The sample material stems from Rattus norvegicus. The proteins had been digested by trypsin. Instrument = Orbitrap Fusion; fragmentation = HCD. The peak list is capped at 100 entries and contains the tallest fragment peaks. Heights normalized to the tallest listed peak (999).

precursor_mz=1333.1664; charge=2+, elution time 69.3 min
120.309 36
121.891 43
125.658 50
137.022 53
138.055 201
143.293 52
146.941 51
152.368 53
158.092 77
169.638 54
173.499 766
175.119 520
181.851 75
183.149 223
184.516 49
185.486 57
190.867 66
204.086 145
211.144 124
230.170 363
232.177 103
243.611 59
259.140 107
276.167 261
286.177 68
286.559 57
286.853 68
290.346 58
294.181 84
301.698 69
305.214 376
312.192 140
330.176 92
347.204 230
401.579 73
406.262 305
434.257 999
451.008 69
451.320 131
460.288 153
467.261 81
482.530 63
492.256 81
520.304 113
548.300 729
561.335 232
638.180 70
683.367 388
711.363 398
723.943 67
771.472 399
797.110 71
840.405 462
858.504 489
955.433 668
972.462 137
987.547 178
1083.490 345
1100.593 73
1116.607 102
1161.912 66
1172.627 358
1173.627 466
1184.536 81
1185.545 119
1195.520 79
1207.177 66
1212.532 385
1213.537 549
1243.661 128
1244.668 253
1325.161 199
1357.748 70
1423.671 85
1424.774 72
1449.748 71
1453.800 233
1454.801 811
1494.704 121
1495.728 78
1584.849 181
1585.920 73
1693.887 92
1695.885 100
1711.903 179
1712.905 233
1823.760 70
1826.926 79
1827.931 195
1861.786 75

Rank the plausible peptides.
(tmtpro)-ENYEDQEPLAGQESPITLATR
Assignment confidence: high, 99%

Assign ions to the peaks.
434.257 -> b1; 548.300 -> b2; 955.433 -> b5; 1213.537 -> b7 iso1; 175.119 -> y1; 858.504 -> y8; 1173.627 -> y11 iso1; 840.405 -> b4; 771.472 -> y7; 711.363 -> b3; 683.367 -> a3; 1212.532 -> b7; 305.214 -> cleaved tag; 1172.627 -> y11; 1083.490 -> b6; 406.262 -> a1; 276.167 -> y2; 1453.800 -> y14; 561.335 -> y5; 347.204 -> y3; 183.149 -> int. PL-CO; 987.547 -> y9; 460.288 -> y4; 312.192 -> int. PIT; 1243.661 -> y12; 211.144 -> int. PL; 1185.545 -> a7 iso1; 520.304 -> a2; 259.140 -> y2-NH3; 330.176 -> y3-NH3; 1693.887 -> y16-NH3; 294.181 -> int. PIT-H2O; 1184.536 -> a7; 467.261 -> int. PLAGQ; 158.092 -> y1-NH3; 286.177 -> int. TLA